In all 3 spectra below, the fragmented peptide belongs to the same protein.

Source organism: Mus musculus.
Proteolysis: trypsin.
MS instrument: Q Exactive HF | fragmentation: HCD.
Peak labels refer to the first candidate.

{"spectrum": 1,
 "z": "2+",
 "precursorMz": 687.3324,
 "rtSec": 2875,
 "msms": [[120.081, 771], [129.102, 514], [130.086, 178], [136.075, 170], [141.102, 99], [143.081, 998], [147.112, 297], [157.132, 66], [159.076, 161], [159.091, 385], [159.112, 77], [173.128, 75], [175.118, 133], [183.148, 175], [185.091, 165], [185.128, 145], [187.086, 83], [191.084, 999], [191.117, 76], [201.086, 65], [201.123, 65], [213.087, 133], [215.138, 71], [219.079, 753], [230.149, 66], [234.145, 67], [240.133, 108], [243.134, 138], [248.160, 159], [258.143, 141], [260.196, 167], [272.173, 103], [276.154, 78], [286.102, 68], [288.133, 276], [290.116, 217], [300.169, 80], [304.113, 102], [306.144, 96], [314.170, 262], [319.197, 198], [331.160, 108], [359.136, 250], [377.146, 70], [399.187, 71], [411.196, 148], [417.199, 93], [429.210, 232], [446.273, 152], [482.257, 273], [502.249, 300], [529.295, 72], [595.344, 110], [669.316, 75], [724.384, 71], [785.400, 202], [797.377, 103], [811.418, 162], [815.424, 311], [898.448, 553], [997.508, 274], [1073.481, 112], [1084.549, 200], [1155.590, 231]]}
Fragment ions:
* 147.112 = y1 +K
* 248.160 = y2 +T
* 319.197 = y3 +A
* 482.257 = y4 +Y
* 595.344 = y5 +I
* 724.384 = y6 +E
* 811.418 = y7 +S
* 898.448 = y8 +S
* 997.508 = y9 +V
* 1084.549 = y10 +S
* 1155.590 = y11 +A
* 219.079 = b2 +SM
* 290.116 = b3 +A
* 377.146 = b4 +S
* 129.102 = y1-H2O
* 130.086 = y1-NH3
* 230.149 = y2-H2O
* 359.136 = b4-H2O
* 191.084 = a2
* 240.133 = internal ASV-H2O
* 258.143 = internal ASV
* 286.102 = internal SSE-H2O
* 304.113 = internal SSE
* 417.199 = internal SSEI
* 136.075 = Y immonium
Match: SMASVSSEIYATK (99%)

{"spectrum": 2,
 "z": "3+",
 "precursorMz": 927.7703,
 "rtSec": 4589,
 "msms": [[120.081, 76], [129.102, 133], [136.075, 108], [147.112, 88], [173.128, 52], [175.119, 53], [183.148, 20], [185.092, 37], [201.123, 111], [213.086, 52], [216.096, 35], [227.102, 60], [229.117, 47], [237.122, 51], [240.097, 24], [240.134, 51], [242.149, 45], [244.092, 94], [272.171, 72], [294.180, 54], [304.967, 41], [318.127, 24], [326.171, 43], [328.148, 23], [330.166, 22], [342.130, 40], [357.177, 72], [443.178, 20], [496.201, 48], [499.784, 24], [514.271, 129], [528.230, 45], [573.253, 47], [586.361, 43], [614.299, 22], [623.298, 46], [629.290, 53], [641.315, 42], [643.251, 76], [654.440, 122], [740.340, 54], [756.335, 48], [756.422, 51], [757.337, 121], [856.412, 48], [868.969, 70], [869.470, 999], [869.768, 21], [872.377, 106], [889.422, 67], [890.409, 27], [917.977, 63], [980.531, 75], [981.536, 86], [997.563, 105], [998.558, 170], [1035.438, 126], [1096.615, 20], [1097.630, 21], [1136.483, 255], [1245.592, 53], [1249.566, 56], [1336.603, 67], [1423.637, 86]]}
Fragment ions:
* 147.112 = y1 +K
* 294.180 = y2 +F
* 514.271 = y4 +GY
* 629.290 = y5 +D
* 872.377 = y7 +DQ
* 1035.438 = y8 +Y
* 1136.483 = y9 +T
* 1249.566 = y10 +I
* 1336.603 = y11 +S
* 1423.637 = y12 +S
* 890.409 = y15^2 +QDL
* 237.122 = b4^2
* 889.422 = b8
* 1245.592 = b11 +IQD
* 623.298 = b11^2
* 129.102 = y1-H2O
* 240.134 = b2-H2O
* 614.299 = b11-H2O^2
* 330.166 = internal LTD
* 357.177 = internal DIQ
* 120.081 = F immonium
* 136.075 = Y immonium
Match: EKNTSLTDIQDLSSITYDQDGYFK (99%)

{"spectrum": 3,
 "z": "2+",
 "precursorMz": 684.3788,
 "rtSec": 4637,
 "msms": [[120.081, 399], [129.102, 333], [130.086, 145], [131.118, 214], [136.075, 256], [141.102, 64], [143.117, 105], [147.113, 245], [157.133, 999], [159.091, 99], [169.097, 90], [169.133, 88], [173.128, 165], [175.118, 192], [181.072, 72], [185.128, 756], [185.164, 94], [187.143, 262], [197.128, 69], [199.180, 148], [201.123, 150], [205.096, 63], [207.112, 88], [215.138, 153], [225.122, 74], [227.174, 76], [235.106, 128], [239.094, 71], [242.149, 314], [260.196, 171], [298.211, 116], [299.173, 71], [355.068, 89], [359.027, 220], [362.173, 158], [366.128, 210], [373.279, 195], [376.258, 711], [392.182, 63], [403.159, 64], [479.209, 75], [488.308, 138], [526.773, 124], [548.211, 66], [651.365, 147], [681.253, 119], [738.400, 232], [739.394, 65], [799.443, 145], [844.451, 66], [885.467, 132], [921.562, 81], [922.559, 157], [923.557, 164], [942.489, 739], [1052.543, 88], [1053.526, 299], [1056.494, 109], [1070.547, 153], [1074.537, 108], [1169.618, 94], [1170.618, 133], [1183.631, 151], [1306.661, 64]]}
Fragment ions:
* 147.113 = y1 +K
* 260.196 = y2 +L
* 373.279 = y3 +L
* 488.308 = y4 +D
* 651.365 = y5 +Y
* 738.400 = y6 +S
* 885.467 = y7 +F
* 942.489 = y8 +G
* 1070.547 = y9 +Q
* 1183.631 = y10 +I
* 185.128 = b2 +AI
* 298.211 = b3 +I
* 129.102 = y1-H2O
* 130.086 = y1-NH3
* 1052.543 = y9-H2O
* 1053.526 = y9-NH3
* 526.773 = y9-H2O^2
* 157.133 = a2
* 199.180 = internal II-CO
* 205.096 = internal GF
* 207.112 = internal FS-CO
* 227.174 = internal II
* 235.106 = internal FS
* 242.149 = internal IQ
* 299.173 = internal IQG
* 366.128 = internal SYD
* 392.182 = internal YDL
* 479.209 = internal SYDL
* 120.081 = F immonium
* 136.075 = Y immonium
Match: AIIQGFSYDLLK (99%)

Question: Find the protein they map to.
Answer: Inactive serine/threonine-protein kinase TEX14 (Tex14, Q7M6U3).

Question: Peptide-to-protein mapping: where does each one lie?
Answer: AIIQGFSYDLLK (153-164), SMASVSSEIYATK (902-914), EKNTSLTDIQDLSSITYDQDGYFK (1125-1148).

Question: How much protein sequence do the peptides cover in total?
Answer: The peptides include 49 of the 1450 residues of the protein (3%).